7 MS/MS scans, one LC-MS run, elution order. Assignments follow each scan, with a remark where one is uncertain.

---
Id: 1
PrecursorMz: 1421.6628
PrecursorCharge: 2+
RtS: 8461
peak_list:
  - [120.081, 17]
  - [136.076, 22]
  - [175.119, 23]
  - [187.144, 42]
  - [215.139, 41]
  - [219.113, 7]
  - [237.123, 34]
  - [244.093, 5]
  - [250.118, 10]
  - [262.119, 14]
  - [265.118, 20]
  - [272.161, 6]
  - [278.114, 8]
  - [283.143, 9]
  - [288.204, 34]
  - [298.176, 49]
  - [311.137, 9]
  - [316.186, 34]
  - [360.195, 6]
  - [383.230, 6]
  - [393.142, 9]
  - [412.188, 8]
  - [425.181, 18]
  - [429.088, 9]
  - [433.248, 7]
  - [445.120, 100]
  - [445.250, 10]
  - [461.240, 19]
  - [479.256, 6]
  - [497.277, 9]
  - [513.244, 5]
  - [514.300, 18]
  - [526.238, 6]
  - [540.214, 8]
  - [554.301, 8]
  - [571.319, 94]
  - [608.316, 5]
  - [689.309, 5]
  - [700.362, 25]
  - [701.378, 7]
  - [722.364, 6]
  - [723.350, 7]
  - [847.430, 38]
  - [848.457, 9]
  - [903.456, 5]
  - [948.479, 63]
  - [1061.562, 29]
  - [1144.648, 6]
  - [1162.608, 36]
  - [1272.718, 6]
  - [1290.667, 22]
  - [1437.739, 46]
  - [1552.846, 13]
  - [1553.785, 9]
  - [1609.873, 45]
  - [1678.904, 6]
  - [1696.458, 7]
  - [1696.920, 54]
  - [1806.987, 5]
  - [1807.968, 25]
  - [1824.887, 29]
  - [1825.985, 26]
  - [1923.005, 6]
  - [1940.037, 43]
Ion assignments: nothing assigned
Peptide: none found

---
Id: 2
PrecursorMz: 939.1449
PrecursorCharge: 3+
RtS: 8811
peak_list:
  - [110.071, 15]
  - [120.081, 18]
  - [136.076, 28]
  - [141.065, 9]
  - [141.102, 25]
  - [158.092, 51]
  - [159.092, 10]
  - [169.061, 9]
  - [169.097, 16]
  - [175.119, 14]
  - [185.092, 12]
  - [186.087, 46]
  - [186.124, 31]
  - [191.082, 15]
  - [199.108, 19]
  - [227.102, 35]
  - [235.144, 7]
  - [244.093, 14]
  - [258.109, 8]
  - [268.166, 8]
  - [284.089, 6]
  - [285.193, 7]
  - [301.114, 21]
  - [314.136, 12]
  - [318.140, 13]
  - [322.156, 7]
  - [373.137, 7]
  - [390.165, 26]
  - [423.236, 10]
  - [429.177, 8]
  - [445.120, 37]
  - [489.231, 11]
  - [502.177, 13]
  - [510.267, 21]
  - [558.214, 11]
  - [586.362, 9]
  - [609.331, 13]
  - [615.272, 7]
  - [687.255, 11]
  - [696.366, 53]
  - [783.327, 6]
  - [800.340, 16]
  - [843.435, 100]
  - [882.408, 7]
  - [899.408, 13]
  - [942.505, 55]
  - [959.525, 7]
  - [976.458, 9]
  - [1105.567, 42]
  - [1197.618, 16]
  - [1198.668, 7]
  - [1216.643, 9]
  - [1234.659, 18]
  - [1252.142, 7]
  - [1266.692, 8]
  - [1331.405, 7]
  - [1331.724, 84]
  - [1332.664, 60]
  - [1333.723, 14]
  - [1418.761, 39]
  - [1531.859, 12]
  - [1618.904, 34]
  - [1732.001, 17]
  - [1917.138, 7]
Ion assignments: 175.119 = y1; 423.236 = y3; 510.267 = y4; 609.331 = y5; 696.366 = y6; 843.435 = y7; 942.505 = y8; 1105.567 = y9; 186.087 = b2; 301.114 = b3; 429.177 = b4; 558.214 = b5; 687.255 = b6; 800.340 = b7; 899.408 = b8; 1197.618 = b10; 169.061 = b2-NH3; 284.089 = b3-NH3; 158.092 = a2; 185.092 = internal SP; 199.108 = internal PE-CO; 227.102 = internal PE; 244.093 = internal DQ; 258.109 = internal QE; 285.193 = internal VK[Carbamidomethyl]; 314.136 = internal SPE; 373.137 = internal DQE; 390.165 = internal PEY; 489.231 = internal PEYV; 502.177 = internal DQEE; 120.081 = imm F; 136.076 = imm Y
Peptide: NADQEELVK[Carbamidomethyl]ISLSPEYVFSVSTFR - 70%; or another sequence or form - 30%

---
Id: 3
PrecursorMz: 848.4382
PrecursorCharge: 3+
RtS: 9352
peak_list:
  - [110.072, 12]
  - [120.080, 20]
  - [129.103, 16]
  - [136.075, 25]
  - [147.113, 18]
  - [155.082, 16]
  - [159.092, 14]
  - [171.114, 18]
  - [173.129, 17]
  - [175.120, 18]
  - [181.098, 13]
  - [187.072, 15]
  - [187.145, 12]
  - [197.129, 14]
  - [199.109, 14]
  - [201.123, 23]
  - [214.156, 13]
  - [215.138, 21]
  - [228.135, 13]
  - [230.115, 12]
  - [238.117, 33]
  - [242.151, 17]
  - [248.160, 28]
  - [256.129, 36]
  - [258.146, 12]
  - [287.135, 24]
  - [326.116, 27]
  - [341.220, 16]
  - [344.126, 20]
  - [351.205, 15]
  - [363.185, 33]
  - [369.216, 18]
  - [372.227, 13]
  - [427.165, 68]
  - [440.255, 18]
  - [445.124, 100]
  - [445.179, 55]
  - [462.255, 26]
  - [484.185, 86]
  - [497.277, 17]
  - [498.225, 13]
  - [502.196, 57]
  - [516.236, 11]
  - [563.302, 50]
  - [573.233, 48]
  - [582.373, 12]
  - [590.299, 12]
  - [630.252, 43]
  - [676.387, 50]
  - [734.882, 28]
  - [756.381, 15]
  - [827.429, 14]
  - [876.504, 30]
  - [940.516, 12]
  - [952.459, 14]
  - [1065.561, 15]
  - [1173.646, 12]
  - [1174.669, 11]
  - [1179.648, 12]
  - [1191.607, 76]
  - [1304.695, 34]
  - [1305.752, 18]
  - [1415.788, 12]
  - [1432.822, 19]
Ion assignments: 147.113 = y1; 248.160 = y2; 363.185 = y3; 462.255 = y4; 563.302 = y5; 676.387 = y6; 876.504 = y8; 1191.607 = y11; 1304.695 = y12; 344.126 = b3; 445.179 = b4; 502.196 = b5; 573.233 = b6; 630.252 = b7; 129.103 = y1-H2O; 326.116 = b3-H2O; 427.165 = b4-H2O; 484.185 = b5-H2O; 155.082 = internal GP; 171.114 = internal GI; 173.129 = internal TV-CO; 181.098 = internal PT-H2O; 187.072 = internal GE; 187.145 = internal TI-CO; 197.129 = internal TI-H2O; 199.109 = internal PT; 201.123 = internal TV; 214.156 = internal IQ-CO; 215.138 = internal TI; 228.135 = internal GIG; 230.115 = internal TGA; 238.117 = internal GPT-H2O; 242.151 = internal IQ; 256.129 = internal GPT; 258.146 = internal VTG; 287.135 = internal TGAG; 369.216 = internal IGPT; 440.255 = internal PTIQ
Peptide: C[Pyro-carbamidomethyl]TVTGAGIGPTIQIGEETVITVDTK - 70%; or another sequence or form - 30%

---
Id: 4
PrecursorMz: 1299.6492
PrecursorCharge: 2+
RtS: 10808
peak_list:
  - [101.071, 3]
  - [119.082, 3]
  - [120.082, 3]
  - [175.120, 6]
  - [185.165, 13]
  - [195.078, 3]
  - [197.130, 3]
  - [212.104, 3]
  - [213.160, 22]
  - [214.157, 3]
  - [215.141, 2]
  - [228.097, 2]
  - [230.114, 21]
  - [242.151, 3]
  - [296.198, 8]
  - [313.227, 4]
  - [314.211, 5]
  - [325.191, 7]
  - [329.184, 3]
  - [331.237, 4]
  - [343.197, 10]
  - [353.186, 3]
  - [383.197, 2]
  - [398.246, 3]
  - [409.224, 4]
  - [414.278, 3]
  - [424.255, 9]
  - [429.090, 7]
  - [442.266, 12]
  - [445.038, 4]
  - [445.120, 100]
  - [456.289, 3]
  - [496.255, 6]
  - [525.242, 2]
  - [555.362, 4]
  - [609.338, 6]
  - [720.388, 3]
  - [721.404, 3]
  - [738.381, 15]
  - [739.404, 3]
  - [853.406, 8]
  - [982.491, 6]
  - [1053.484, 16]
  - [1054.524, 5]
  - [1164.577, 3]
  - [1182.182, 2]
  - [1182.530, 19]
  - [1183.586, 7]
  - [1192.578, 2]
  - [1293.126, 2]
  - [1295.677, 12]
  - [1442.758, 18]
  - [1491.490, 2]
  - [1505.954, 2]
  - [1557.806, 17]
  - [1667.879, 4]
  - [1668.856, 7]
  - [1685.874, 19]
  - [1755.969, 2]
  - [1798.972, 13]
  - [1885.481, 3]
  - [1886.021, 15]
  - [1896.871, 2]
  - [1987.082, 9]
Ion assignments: nothing assigned
Peptide: unassigned

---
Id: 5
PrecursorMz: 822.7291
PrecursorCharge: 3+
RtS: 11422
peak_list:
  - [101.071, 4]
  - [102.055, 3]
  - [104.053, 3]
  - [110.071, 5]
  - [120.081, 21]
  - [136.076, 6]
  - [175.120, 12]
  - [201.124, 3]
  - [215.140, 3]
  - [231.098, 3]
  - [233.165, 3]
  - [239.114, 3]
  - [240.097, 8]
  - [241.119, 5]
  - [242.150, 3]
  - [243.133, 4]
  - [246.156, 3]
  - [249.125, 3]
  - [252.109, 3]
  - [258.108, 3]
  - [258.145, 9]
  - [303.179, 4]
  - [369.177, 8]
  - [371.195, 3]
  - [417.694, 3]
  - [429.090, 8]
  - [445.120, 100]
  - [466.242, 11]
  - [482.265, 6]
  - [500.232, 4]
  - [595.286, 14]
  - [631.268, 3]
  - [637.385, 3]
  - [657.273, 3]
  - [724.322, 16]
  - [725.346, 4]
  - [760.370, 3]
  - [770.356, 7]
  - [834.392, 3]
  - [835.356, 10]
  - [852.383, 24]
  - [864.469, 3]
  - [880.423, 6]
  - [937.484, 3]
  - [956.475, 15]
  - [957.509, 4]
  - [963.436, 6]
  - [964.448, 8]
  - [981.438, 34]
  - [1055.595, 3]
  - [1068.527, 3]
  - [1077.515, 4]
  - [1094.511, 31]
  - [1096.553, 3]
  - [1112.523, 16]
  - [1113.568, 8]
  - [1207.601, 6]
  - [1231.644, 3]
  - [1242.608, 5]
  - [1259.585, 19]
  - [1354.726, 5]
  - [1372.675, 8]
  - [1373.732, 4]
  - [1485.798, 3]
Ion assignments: 175.120 = y1; 303.179 = y2; 466.242 = y3; 595.286 = y4; 724.322 = y5; 852.383 = y6; 981.438 = y7; 1094.511 = y8; 1207.601 = y9; 242.150 = b2; 1112.523 = b9; 1259.585 = b10; 1372.675 = b11; 835.356 = y6-NH3; 417.694 = y6-H2O++; 215.140 = internal LE-CO; 239.114 = internal HT; 240.097 = internal EQ-H2O; 243.133 = internal LE; 258.108 = internal EQ; 371.195 = internal LEQ; 500.232 = internal LEQE; 101.071 = imm Q; 102.055 = imm E; 104.053 = imm M; 110.071 = imm H; 120.081 = imm F; 136.076 = imm Y
Peptide: LQQLFN[Ammonia-loss]HTM[Oxidation]FILEQEEYQR - 40%; or LQQ[Ammonia-loss]LFNHTM[Oxidation]FILEQEEYQR - 30%; or another sequence or form - 30%
The peaks do not settle the modification site.

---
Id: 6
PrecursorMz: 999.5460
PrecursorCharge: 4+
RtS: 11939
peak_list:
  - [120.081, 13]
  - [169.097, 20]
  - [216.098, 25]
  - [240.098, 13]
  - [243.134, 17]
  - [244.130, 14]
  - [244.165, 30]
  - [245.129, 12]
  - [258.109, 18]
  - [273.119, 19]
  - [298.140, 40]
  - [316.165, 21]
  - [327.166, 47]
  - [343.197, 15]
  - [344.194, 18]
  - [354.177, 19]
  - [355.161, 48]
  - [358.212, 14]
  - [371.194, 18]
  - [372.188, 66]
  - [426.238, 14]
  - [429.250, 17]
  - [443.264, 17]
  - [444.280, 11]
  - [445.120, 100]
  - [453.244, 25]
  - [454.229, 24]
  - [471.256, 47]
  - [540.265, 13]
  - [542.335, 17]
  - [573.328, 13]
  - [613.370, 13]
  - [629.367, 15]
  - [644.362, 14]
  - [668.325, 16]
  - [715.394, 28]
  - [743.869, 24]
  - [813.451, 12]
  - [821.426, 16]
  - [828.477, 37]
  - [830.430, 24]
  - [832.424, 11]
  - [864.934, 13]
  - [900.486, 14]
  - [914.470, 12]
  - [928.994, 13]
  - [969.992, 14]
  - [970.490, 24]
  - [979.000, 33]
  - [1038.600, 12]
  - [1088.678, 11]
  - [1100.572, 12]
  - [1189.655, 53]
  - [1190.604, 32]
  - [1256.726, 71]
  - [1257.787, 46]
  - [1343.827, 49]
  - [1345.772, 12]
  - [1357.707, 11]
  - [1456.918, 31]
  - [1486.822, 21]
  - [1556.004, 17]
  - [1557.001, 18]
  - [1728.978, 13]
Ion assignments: 244.165 = y2; 444.280 = y4; 573.328 = y5; 644.362 = y6; 1256.726 = y12; 216.098 = b2; 273.119 = b3; 372.188 = b4; 471.256 = b5; 828.477 = b8; 830.430 = b15++; 914.470 = b17++; 979.000 = b18++; 354.177 = b4-H2O; 355.161 = b4-NH3; 453.244 = b5-H2O; 454.229 = b5-NH3; 821.426 = b15-H2O++; 969.992 = b18-H2O++; 970.490 = b18-NH3++; 245.129 = a3; 344.194 = a4; 443.264 = a5; 169.097 = internal PA; 240.098 = internal EQ-H2O; 243.134 = internal EL; 244.130 = internal SGV; 258.109 = internal EQ; 298.140 = internal PAE; 316.165 = internal PAF; 343.197 = internal SGVV; 358.212 = internal PFI; 371.194 = internal LEQ; 429.250 = internal PAFI; 540.265 = internal PAELE; 542.335 = internal PAFIL; 613.370 = internal PAFILA; 668.325 = internal PAELEQ; 120.081 = imm F
Peptide: QSGVVPFIFQAK[Carbamidomethyl]NADPAELEQIVLSPAFILAAESLPK - 35%; or another sequence or form - 65%

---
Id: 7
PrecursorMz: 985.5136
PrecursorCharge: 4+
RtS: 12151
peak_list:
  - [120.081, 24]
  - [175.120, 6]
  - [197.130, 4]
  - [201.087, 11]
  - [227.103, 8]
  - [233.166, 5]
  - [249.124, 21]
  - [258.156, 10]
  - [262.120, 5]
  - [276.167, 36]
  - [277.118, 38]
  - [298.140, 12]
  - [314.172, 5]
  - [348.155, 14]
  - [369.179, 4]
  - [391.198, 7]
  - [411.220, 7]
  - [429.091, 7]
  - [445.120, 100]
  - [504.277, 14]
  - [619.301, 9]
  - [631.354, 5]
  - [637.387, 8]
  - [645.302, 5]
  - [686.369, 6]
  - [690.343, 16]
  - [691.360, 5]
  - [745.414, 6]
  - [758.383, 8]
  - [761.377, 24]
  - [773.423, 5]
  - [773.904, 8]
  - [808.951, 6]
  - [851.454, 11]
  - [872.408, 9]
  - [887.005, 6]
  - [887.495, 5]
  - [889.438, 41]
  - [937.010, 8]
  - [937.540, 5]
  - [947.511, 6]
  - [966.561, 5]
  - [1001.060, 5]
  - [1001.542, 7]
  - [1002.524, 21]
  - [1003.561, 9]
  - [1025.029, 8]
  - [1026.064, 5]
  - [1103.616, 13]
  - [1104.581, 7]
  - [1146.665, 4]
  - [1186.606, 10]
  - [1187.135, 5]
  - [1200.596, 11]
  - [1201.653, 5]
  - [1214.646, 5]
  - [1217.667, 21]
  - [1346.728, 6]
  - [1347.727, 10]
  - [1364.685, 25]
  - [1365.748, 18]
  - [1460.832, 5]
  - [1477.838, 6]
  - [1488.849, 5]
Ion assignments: 175.120 = y1; 276.167 = y2; 391.198 = y3; 504.277 = y4; 619.301 = y5; 690.343 = y6; 761.377 = y7; 889.438 = y8; 1002.524 = y9; 1364.685 = y12; 277.118 = b2; 348.155 = b3; 758.383 = b7; 1025.029 = b19++; 258.156 = y2-H2O; 872.408 = y8-NH3; 1200.596 = y11-NH3; 851.454 = y15-H2O++; 249.124 = a2; 201.087 = internal EA; 227.103 = internal PE; 262.120 = internal FN; 298.140 = internal EAP; 314.172 = internal EAL; 369.179 = internal APEA; 411.220 = internal PEAL; 120.081 = imm F
Peptide: FEAPEALFQPHLINVEGVGVAELLFNTIQAADIDTR selected as M+1 - 85%; or another sequence or form - 15%
Molecular formula: C179H277N45O55
Bonds covered: 14 of 35
Taxon: Homo sapiens
Order not shown by the fragments: F1-E2, P4-L7, F8-G19, V20-L24, F25-T27

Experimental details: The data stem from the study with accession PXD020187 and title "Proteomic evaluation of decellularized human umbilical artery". Taxon: Homo sapiens. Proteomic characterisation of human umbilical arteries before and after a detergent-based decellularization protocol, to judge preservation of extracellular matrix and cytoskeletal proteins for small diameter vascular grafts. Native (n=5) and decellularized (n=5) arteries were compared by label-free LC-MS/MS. Recorded for this sample: material: umbilical artery; treatment: decellularized (CHAPS then SDS detergent). The digesting enzyme was trypsin. Mass spectrometer LTQ, fragmentation HCD.